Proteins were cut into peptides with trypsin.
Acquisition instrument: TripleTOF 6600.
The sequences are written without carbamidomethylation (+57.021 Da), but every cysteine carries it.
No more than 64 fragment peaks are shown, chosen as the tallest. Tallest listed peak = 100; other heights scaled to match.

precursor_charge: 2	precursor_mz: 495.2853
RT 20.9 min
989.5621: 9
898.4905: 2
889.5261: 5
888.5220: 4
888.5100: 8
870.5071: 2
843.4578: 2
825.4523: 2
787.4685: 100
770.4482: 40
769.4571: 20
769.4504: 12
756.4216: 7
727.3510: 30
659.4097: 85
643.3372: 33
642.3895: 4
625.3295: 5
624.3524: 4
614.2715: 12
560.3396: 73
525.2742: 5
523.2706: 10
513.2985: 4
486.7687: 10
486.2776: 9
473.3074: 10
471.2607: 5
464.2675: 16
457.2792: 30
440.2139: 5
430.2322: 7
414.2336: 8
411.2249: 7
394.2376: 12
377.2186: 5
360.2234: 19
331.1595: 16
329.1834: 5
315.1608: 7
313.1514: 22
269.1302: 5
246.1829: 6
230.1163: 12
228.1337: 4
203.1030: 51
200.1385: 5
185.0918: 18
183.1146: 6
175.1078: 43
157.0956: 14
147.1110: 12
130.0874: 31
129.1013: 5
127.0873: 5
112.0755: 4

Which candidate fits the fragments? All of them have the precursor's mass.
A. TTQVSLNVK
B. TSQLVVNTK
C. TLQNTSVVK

TTQVSLNVK, candidate A.

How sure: confident, 99%
Peak annotations:
- y7, 787.4685
- y6, 659.4097
- y5, 560.3396
- b2, 203.1030
- a2, 175.1078
- y7-NH3, 770.4482
- y1-NH3, 130.0874
- b7-NH3, 727.3510
- b3-H2O, 313.1514
- y7-H2O, 769.4571
- y3, 360.2234
- b2-H2O, 185.0918
- b3, 331.1595
- y1, 147.1110
- y7++, 394.2376
- y4, 473.3074
- prec-NH3++, 486.7687
- prec, 989.5621
- prec-H2O++, 486.2776
- internal-VSLN, 414.2336
- y8, 888.5100
- b4, 430.2322
- y2, 246.1829
- y1-H2O, 129.1013
- internal-QV-CO, 200.1385
- internal-TQV, 329.1834
- internal-QV, 228.1337
- y6-NH3, 642.3895
- b8-H2O, 825.4523
- b8, 843.4578
- y8-H2O, 870.5071